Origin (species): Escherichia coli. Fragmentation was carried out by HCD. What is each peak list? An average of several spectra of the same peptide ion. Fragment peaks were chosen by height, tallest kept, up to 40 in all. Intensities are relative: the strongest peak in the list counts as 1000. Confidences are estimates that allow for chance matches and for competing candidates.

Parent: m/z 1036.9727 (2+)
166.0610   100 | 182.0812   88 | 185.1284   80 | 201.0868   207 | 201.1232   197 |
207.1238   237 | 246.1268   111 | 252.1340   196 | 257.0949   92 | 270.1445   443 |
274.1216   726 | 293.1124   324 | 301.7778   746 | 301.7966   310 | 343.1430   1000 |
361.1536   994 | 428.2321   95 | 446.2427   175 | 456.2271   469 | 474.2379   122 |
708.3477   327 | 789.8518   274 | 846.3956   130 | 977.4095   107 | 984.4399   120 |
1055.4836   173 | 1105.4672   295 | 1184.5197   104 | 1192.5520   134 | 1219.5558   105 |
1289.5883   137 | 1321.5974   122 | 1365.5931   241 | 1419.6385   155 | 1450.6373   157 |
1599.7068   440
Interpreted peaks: 182.0812: y1, 1365.5931: y11, 1599.7068: y13, 274.1216: b2, 361.1536: b3, 474.2379: b4, 708.3477: b6, 1192.5520: b10, 1321.5974: b11, 1450.6373: b12, 789.8518: b13^2+, 846.3956: b14^2+, 293.1124: y2-18, 343.1430: b3-18, 456.2271: b4-18, 246.1268: a2, 446.2427: a4, 185.1284: internal LA, 201.0868: internal AE, 201.1232: internal SI
First choice: IC(cam)SIPHPSYHEEQLAEY
ID confidence: 99%
Modified residues: carbamidomethylation on C2 | Monoisotopic mass: 2071.9309 Da | Cleavages seen: 10 of 16 | Protein match: Cytosol non-specific dipeptidase (pepD, P15288) | Position in protein: 19-35